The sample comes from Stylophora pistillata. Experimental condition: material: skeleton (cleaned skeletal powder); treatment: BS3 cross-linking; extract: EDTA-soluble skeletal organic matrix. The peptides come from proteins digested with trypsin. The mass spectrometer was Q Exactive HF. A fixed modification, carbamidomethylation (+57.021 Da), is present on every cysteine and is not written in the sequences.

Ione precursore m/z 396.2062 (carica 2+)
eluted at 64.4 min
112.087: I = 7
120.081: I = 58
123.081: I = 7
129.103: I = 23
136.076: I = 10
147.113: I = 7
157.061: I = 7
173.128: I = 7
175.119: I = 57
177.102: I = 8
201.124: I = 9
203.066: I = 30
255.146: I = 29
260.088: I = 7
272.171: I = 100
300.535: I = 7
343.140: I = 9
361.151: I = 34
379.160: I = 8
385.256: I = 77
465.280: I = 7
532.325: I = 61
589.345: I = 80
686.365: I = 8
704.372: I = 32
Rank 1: SDGFIPR (0.99)
Measured neutral mass: 790.398 Da; Stretches of unproven order: none
Labelled peaks: 175.119 -> y1 | 272.171 -> y2 | 385.256 -> y3 | 532.325 -> y4 | 589.345 -> y5 | 704.372 -> y6 | 203.066 -> b2 | 260.088 -> b3 | 255.146 -> y2-NH3 | 686.365 -> y6-H2O | 112.087 -> imm R-NH3 | 120.081 -> imm F